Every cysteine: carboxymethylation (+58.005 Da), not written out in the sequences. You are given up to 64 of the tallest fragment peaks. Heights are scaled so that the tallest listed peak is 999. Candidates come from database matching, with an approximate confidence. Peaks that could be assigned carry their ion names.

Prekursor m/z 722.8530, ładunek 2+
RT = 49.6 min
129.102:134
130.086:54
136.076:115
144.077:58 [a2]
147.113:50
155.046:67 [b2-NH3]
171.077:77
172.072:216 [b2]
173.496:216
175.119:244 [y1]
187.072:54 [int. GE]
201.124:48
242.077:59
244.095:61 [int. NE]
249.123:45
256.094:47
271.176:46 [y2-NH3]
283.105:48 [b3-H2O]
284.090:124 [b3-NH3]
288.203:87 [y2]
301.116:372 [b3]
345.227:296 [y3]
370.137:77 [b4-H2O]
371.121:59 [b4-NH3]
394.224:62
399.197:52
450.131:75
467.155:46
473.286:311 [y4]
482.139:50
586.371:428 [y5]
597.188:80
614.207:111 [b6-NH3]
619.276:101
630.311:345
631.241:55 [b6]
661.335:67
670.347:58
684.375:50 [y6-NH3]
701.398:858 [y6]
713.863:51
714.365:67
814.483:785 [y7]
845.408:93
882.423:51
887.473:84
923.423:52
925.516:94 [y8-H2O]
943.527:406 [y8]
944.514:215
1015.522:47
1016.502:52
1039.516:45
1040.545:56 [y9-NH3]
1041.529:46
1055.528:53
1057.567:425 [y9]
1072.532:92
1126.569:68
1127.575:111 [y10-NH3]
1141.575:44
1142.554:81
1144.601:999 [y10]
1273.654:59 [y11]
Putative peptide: NGESNELDLQGIR, 0.99
PTMs: none | Chemical formula: C58H97N19O24 | Calculated mass: 1443.6954 Da | Cleavages seen: 11 of 12 | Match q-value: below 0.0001 | Protein match: Canopy FGF signaling regulator 2 (CNPY2, A0A8D1D8B1) | Species: Sus scrofa | Measured neutral mass: 1443.691 Da

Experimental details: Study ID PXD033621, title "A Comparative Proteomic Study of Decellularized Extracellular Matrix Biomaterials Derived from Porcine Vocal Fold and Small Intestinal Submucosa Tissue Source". The sample derives from Sus scrofa. The sample: material: vocal fold; treatment: decellularized. Digestion was done with trypsin. Spectra from Orbitrap Fusion.